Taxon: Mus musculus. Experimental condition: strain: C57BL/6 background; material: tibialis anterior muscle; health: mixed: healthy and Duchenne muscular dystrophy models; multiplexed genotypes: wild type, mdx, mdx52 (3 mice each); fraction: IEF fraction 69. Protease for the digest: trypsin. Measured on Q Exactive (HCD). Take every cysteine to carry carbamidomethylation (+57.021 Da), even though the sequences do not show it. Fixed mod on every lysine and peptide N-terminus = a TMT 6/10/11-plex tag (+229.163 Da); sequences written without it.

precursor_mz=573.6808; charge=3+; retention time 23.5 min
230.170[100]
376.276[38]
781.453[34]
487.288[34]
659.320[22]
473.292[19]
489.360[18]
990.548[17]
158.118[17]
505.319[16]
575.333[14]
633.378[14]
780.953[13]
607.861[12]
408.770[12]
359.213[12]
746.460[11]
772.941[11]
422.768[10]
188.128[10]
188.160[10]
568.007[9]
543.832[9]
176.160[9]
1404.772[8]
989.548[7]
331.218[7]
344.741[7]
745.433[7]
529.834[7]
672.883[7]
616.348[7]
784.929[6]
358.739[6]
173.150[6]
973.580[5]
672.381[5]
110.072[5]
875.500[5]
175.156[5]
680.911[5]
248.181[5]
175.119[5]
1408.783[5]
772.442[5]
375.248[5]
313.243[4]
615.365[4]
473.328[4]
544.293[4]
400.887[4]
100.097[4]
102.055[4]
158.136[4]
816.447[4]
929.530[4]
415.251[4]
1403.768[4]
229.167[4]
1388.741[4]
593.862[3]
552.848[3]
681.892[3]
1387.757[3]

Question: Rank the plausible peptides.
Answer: EKQELQEK
Confidence: 99%

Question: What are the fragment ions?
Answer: cleaved tag at 230.17, y1 at 376.28, b4 2+ at 487.29, y2 at 505.32, y3 at 633.38, b6 2+ at 607.86, b1 at 359.21, y4 at 746.46, b3 2+ at 422.77, precursor-NH3 3+ at 568.01, b5 2+ at 543.83, a1 at 331.22, b7 2+ iso1 at 672.88, y3-NH3 at 616.35, b2 2+ at 358.74, b4 at 973.58, b7 2+ at 672.38, y5 at 875.50, y7 2+ at 680.91, y3-H2O at 615.37, imm. E at 102.06